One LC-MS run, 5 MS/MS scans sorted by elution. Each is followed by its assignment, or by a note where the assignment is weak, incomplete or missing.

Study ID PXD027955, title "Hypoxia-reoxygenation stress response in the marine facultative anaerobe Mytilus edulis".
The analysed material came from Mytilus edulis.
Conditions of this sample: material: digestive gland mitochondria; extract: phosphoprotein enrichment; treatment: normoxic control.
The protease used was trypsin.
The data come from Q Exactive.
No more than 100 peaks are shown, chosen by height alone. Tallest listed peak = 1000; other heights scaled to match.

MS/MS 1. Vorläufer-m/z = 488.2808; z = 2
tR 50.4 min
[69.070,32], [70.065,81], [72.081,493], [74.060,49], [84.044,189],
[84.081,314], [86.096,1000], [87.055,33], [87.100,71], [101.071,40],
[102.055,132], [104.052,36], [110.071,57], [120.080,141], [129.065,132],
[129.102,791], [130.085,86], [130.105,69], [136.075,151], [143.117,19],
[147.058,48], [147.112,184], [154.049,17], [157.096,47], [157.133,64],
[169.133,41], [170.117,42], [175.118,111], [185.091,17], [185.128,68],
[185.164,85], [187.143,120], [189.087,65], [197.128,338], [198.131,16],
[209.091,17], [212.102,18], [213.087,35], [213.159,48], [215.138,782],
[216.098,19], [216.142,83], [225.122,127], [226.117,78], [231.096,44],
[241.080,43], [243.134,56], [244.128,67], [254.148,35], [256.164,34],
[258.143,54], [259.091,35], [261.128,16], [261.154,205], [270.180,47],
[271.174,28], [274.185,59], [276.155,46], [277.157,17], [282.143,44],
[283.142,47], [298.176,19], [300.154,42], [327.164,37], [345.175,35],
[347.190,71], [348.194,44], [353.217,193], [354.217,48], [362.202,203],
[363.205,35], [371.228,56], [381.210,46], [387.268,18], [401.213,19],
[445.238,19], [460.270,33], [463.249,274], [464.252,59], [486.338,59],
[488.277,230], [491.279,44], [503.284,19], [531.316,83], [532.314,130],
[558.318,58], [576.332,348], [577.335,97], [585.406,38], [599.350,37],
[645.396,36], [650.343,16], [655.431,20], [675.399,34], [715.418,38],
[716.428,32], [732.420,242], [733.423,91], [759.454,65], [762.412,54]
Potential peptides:
1. EIGVLTTNK with an M+1 precursor (almost certain, 99%)
Peak identities: 147.11 y(1), 261.15 y(2), 362.20 y(3), 463.25 y(4), 576.33 y(5), 675.40 y(6), 732.42 y(7), 243.13 b(2), 300.15 b(3), 129.10 y(1)-H2O, 130.09 y(1)-NH3, 244.13 y(2)-NH3, 345.18 y(3)-NH3, 445.24 y(4)-H2O, 558.32 y(5)-H2O, 225.12 b(2)-H2O, 282.14 b(3)-H2O, 381.21 b(4)-H2O, 102.06 a(1), 215.14 a(2), 157.10 internal GV, 185.16 internal VL-CO, 213.16 internal VL, 216.10 internal TN, 270.18 internal IGV, 371.23 internal GVLT, 72.08 imm(V), 74.06 imm(T), 84.04 imm(E-H2O), 84.08 imm(K-NH3), 86.10 imm(L/I), 87.06 imm(N), 87.10 imm(L/I) isotope, 130.11 y(1)-H2O isotope, 216.14 a(2) isotope, 363.21 y(3) isotope, 464.25 y(4) isotope, 577.34 y(5) isotope, 733.42 y(7) isotope

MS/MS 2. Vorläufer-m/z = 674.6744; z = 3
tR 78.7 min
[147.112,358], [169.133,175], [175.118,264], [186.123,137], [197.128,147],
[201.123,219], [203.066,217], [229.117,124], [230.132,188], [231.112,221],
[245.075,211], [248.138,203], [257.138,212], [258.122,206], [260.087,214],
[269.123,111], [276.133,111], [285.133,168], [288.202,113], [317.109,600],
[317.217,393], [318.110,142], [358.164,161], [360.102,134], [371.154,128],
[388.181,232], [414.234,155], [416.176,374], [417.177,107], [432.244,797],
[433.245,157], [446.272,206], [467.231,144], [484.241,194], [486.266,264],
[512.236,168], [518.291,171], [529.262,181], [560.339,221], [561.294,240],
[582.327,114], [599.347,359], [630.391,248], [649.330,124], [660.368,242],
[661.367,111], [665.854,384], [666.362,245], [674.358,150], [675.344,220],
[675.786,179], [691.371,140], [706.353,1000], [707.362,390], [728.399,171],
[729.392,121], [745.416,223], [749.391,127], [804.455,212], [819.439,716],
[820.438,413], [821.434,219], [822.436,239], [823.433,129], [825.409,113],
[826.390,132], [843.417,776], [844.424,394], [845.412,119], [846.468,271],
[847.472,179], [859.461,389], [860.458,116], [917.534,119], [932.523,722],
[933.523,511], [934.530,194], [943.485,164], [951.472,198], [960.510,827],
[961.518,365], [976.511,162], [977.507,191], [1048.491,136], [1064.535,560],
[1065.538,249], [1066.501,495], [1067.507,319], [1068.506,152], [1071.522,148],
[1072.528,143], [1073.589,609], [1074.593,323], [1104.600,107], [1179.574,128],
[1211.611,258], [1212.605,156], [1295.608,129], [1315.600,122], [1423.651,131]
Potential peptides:
1. KAGTQIEDIDEDFKN[Deamidated]GLK (almost certain, 99%)
Peak identities: 147.11 y(1), 317.22 y(3), 432.24 y(4), 560.34 y(5), 822.44 y(7), 951.47 y(8), 1066.50 y(9), 1179.57 y(10), 1423.65 y(12), 486.27 b(5), 599.35 b(6), 728.40 b(7), 843.42 b(8), 1071.52 b(10), 1315.60 b(12), 414.23 y(4)-H2O, 467.23 y(8)-H2O 2+, 1048.49 y(9)-H2O, 582.33 b(6)-NH3, 825.41 b(8)-H2O, 826.39 b(8)-NH3, 360.10 internal DED, 433.25 y(4) isotope, 823.43 y(7) isotope, 844.42 b(8) isotope, 1067.51 y(9) isotope, 1068.51 y(9) 2nd isotope, 1072.53 b(10) isotope

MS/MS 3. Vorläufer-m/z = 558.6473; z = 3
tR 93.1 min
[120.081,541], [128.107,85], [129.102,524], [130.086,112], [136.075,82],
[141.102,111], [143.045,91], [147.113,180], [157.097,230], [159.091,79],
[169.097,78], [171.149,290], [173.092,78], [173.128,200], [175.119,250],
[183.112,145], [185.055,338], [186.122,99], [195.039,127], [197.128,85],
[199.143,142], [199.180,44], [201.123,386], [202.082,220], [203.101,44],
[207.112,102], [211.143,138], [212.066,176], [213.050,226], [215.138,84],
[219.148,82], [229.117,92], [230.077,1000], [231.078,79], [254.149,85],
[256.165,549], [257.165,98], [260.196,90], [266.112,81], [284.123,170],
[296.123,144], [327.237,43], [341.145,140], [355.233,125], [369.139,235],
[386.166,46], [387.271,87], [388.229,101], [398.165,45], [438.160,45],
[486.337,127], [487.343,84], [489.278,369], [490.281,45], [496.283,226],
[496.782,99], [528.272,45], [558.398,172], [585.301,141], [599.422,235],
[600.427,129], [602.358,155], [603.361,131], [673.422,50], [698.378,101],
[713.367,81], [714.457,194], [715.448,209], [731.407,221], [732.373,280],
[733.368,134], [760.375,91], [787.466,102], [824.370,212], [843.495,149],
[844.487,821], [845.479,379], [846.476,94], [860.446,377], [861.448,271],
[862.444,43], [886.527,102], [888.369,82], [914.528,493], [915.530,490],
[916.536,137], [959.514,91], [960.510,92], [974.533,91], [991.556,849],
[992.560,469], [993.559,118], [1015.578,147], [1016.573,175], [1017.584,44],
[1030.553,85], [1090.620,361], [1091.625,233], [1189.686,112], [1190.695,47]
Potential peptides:
1. DNVGVVVFGNDK[Carbamidomethyl]LIK (more likely than not, 70%)
Peak identities: 147.11 y(1), 260.20 y(2), 673.42 y(5), 787.47 y(6), 844.49 y(7), 991.56 y(8), 496.28 y(8) 2+, 1090.62 y(9), 1189.69 y(10), 230.08 b(2), 386.17 b(4), 129.10 y(1)-H2O, 130.09 y(1)-NH3, 974.53 y(8)-NH3, 212.07 b(2)-H2O, 213.05 b(2)-NH3, 369.14 b(4)-NH3, 202.08 a(2), 256.17 internal VGV, 355.23 internal VGVV, 120.08 imm(F), 231.08 b(2) isotope, 257.17 internal VGV isotope, 496.78 y(8) 2+ isotope, 992.56 y(8) isotope, 993.56 y(8) 2nd isotope, 1091.63 y(9) isotope, 1190.70 y(10) isotope

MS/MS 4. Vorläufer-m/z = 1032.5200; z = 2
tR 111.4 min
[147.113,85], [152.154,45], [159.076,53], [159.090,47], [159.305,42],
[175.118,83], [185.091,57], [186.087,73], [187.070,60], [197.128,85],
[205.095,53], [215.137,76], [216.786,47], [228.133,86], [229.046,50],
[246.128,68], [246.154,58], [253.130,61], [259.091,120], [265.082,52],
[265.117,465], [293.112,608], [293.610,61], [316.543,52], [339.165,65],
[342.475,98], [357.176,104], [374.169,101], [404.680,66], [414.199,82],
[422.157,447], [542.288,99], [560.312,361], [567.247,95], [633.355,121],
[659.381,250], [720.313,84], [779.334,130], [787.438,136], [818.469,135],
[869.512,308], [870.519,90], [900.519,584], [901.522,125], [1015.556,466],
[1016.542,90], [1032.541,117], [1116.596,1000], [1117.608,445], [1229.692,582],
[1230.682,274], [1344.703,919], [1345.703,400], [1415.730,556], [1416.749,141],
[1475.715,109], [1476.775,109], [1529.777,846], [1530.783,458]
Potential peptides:
1. YEELNADITDLQVSNIAR (almost certain, 99%)
Peak identities: 175.12 y(1), 246.15 y(2), 560.31 y(5), 659.38 y(6), 787.44 y(7), 900.52 y(8), 1015.56 y(9), 1116.60 y(10), 1229.69 y(11), 1344.70 y(12), 1415.73 y(13), 1529.78 y(14), 293.11 b(2), 422.16 b(3), 720.31 b(6), 265.12 a(2), 159.08 internal AD-CO, 186.09 internal NA, 187.07 internal AD, 197.13 internal IT-H2O, 215.14 internal IT, 228.13 internal LN, 259.09 internal EE, 339.17 internal ELN-H2O, 357.18 internal ELN, 414.20 internal LNAD, 901.52 y(8) isotope, 1117.61 y(10) isotope, 1345.70 y(12) isotope, 1530.78 y(14) isotope

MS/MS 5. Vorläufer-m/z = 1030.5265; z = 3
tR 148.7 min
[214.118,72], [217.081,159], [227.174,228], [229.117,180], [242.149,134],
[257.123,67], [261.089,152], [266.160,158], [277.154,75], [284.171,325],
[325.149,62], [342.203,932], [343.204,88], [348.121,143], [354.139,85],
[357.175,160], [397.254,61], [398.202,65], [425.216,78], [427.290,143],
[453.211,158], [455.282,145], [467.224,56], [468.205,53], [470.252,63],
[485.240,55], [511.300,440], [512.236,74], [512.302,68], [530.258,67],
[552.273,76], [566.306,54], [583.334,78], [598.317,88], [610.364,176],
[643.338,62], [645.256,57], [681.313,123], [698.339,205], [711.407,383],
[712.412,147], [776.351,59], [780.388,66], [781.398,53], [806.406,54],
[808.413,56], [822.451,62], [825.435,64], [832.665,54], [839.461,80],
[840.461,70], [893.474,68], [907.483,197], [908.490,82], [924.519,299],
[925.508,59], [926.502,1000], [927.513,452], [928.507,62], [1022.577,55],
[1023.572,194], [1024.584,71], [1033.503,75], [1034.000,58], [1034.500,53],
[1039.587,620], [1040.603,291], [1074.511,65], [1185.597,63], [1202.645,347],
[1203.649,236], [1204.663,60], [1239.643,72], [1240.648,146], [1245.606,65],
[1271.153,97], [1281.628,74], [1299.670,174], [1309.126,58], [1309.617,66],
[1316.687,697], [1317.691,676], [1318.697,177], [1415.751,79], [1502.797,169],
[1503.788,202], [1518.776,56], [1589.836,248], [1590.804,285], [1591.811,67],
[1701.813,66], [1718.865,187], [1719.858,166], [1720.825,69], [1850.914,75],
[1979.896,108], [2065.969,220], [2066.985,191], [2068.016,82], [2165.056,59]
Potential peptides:
1. LLDLQQNVVSEMESSVNYLSQTVNIHK with an M+1 precursor (almost certain, 99%)
Peak identities: 284.17 y(2), 397.25 y(3), 511.30 y(4), 610.36 y(5), 839.46 y(7), 926.50 y(8), 1039.59 y(9), 1202.65 y(10), 1316.69 y(11), 1415.75 y(12), 1502.80 y(13), 1589.84 y(14), 1718.87 y(15), 2065.97 y(18), 1033.50 y(18) 2+, 2165.06 y(19), 227.17 b(2), 342.20 b(3), 455.28 b(4), 583.33 b(5), 711.41 b(6), 825.44 b(7), 924.52 b(8), 1023.57 b(9), 1239.64 b(11), 266.16 y(2)-H2O, 822.45 y(7)-NH3, 1022.58 y(9)-NH3, 1299.67 y(11)-NH3, 1701.81 y(15)-NH3, 1074.51 y(19)-NH3 2+, 1309.13 y(23)-NH3 2+, 566.31 b(5)-NH3, 808.41 b(7)-NH3, 907.48 b(8)-NH3, 427.29 a(4), 214.12 internal NV, 217.08 internal SE, 229.12 internal LD, 242.15 internal LQ, 257.12 internal QQ, 261.09 internal EM, 277.15 internal YL, 348.12 internal SEM, 357.18 internal DLQ, 343.20 b(3) isotope, 512.30 y(4) isotope, 712.41 b(6) isotope, 840.46 y(7) isotope, 908.49 b(8)-NH3 isotope, 927.51 y(8) isotope, 1024.58 b(9) isotope, 1034.00 y(18) 2+ isotope, 1034.50 y(18) 2+ 2nd isotope, 1203.65 y(10) isotope, 1204.66 y(10) 2nd isotope, 1240.65 b(11) isotope, 1309.62 y(23)-NH3 2+ isotope, 1317.69 y(11) isotope, 1318.70 y(11) 2nd isotope, 1503.79 y(13) isotope, 1719.86 y(15) isotope, 2066.99 y(18) isotope